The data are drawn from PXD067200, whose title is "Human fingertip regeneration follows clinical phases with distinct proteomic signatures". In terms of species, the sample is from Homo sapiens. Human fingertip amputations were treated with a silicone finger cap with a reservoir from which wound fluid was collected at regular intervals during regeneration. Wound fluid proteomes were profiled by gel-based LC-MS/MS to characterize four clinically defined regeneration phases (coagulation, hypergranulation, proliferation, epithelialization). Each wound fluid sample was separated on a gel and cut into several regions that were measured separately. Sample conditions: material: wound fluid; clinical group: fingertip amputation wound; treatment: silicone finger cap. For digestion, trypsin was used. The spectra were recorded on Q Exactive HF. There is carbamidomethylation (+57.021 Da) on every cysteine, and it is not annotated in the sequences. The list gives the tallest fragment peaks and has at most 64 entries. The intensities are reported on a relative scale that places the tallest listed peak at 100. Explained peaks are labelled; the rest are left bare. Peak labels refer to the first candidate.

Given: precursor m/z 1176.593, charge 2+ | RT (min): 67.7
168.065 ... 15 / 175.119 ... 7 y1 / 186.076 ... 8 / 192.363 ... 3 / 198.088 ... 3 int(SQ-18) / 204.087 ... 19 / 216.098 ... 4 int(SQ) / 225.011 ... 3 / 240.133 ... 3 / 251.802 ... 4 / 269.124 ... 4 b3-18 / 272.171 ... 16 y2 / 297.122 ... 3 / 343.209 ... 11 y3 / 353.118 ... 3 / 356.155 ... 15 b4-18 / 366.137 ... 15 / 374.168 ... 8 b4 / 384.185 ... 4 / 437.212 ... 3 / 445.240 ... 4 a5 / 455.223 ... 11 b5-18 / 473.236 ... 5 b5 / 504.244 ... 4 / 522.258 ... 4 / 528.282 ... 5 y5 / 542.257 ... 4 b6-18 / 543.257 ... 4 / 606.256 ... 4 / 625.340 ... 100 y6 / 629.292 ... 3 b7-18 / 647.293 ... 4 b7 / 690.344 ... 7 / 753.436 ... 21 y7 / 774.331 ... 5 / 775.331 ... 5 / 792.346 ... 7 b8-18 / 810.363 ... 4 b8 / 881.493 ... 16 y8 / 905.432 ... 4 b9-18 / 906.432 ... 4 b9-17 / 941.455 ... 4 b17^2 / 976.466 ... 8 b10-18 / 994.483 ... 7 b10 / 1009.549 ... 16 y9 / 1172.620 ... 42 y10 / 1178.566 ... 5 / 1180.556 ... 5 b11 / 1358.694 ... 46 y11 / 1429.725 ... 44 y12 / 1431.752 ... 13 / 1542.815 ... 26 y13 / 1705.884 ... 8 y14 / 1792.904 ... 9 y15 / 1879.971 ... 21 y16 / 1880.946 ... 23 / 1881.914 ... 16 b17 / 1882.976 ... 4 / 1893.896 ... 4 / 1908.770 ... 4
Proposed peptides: {"ASQSVSSYLAWYQQKPGQAPR": 0.99}
Theoretical neutral mass: 2351.1658 Da | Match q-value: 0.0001 | Measured neutral mass: 2351.171 Da | Stretches of unproven order: A1-S4